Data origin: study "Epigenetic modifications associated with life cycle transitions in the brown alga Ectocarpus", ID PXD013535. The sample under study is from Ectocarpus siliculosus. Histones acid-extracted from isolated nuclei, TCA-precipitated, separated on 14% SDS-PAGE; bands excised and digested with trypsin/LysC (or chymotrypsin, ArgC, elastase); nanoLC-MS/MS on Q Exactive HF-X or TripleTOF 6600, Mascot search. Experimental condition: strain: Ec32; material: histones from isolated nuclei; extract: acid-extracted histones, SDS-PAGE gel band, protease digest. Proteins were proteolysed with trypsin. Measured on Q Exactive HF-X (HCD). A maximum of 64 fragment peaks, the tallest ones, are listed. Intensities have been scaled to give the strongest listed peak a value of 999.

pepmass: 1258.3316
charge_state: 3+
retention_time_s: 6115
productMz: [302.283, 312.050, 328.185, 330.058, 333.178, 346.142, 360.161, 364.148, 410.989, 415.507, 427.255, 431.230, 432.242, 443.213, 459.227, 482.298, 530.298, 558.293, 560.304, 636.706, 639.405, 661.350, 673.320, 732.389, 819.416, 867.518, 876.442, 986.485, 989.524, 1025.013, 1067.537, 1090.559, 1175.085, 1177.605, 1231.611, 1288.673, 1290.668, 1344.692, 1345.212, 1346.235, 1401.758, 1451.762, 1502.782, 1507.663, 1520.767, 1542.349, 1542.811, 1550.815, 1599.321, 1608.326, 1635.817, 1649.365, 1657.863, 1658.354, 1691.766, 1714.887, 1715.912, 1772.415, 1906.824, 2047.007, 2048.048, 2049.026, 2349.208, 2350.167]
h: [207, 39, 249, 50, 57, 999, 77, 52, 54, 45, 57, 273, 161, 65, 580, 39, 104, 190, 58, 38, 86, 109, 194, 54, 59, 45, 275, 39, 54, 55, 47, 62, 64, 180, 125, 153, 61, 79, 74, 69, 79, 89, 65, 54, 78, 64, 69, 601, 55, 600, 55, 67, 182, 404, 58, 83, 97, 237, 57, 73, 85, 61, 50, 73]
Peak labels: 328.185 (int VDL), 333.178 (y3), 346.142 (b3), 427.255 (int VDLV), 431.230 (a4), 432.242 (y4), 443.213 (int DLVD), 459.227 (b4), 530.298 (a5), 558.293 (b5), 560.304 (y5), 639.405 (int PTTLIL), 661.350 (y6), 673.320 (b6), 732.389 (y7), 819.416 (y8), 876.442 (y9), 989.524 (y10), 1067.537 (y21++), 1090.559 (y11), 1175.085 (y23++), 1177.605 (y12), 1231.611 (y24++), 1290.668 (y13), 1451.762 (y28++), 1502.782 (y15-H2O), 1520.767 (y15), 1542.349 (y30-NH3++), 1550.815 (y30++), 1599.321 (y31-H2O++), 1608.326 (y31++), 1635.817 (y16), 1649.365 (y32-NH3++), 1657.863 (y32++), 1658.354 (y32++ isotope), 2349.208 (y23)
Peptide matches:
1. MVDLVDPTTLILLTNSPVKSDTELSTLGSATQVGEK, probability 99%
Chemical formula: C163H278N40O59S
Source protein: Photosystem II oxygen evolution complex protein PsbP (Esi_0254_0023, D8LJF7)
Location: 122-157
Protein's organism: Ectocarpus siliculosus
Stretches of unproven order: M1-D3, P7-T8, T9-L12, T14-N15, S16-S20, T22-E23, G34-K36